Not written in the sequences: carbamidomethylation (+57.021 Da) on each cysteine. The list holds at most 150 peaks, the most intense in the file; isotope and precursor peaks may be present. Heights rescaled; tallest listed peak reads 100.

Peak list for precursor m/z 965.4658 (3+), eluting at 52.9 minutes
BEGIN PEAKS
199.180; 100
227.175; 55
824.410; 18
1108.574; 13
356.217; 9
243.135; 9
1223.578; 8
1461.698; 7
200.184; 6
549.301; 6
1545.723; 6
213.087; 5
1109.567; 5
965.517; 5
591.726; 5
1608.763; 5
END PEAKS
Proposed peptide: LIETGADSEVATVM[Oxidation]THDGGAVSTSLSSSR
Confidence in the match: fairly high, 90%
Modified residues: oxidation on M14; Mass error: +5.0 ppm; Matched intensity: 90%; Bond coverage: 7 of 28; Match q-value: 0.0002; Residues whose order the peaks leave open: T4-M14, T15-H16, G18-V21, S22-S24, L25-R29
Explained peaks: 199.180 [a2+]; 200.184 [a2+ M+1]; 227.175 [b2+]; 243.135 [int. IE]; 356.217 [b3+]; 549.301 [y5+]; 824.410 [y8+]; 1108.574 [y12+]; 1109.567 [y12+ M+1]; 1223.578 [y13+]; 1461.698 [y15+]

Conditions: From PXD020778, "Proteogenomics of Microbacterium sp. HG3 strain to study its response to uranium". The specimen is from Microbacterium sp. Digested with trypsin. Acquired on Q Exactive HF.